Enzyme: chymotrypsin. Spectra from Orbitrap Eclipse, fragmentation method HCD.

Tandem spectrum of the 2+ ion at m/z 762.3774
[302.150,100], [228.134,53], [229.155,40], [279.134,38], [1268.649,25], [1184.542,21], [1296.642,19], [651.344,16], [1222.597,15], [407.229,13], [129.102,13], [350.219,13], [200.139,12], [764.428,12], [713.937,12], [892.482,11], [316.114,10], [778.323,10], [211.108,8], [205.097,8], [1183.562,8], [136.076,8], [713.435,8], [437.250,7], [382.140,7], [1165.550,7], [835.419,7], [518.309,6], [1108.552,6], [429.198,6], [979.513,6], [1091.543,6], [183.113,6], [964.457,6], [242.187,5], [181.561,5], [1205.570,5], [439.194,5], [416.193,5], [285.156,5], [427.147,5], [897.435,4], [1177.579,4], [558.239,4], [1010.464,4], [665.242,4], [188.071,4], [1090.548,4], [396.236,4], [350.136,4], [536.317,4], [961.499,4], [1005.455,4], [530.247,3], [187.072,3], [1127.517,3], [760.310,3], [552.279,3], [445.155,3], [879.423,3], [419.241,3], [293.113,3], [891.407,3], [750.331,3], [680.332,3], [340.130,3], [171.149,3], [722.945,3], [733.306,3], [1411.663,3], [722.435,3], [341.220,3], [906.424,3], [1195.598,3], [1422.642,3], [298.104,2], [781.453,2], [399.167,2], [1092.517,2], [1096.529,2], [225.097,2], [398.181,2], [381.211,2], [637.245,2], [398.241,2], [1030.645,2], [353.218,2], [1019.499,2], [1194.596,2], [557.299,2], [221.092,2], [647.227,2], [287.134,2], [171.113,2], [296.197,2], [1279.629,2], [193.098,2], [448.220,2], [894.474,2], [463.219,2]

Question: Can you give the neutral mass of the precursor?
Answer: The calculation (m/z − 1.00728) × 2 returns 1522.740 Da.

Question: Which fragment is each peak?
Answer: 205.10 is y1+ | 302.15 is y2+ | 416.19 is y3+ | 350.22 is b3+ | 437.25 is b4+ | 536.32 is b5+ | 651.34 is b6+ | 764.43 is b7+ | 892.48 is b8+ | 979.51 is b9+ | 1108.55 is b10+ | 1222.60 is b11+ | 398.18 is y3-H2O+ | 399.17 is y3-NH3+ | 419.24 is b4-H2O+ | 518.31 is b5-H2O+ | 961.50 is b9-H2O+ | 1090.55 is b10-H2O+ | 1091.54 is b10-NH3+ | 1205.57 is b11-NH3+ | 439.19 is internal-HSVD

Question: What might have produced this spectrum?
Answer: VLHSVDLQSENPW
Estimated probability: 99%